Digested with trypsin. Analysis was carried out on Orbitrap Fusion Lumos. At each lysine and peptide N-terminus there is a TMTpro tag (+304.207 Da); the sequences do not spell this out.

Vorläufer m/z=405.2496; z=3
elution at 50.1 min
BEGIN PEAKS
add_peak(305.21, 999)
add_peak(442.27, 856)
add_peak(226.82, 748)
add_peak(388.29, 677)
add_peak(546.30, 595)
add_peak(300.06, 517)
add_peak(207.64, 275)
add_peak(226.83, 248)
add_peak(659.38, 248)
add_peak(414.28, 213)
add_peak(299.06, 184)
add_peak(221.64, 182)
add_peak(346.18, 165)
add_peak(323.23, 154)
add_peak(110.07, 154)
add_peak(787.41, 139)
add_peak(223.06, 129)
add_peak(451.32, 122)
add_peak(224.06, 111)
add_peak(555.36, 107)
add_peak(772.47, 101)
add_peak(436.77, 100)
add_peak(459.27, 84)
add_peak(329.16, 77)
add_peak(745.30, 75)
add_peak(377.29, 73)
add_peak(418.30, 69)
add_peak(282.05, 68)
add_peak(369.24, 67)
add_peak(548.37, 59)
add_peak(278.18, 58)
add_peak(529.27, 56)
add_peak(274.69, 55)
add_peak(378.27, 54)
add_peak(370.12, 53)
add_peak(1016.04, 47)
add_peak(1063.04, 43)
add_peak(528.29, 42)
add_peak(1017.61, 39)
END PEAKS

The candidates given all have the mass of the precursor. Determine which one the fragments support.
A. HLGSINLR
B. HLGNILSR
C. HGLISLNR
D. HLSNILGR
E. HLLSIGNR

E = HLLSIGNR.

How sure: 99%
Annotated peaks:
110.07 imm H
221.64 b1++
278.18 b2++
305.21 whole tag
329.16 y3-NH3
346.18 y3
369.24 b4-H2O++
414.28 a1
442.27 b1
459.27 y4
528.29 y5-H2O
529.27 y5-NH3
546.30 y5
555.36 b2
659.38 y6
772.47 y7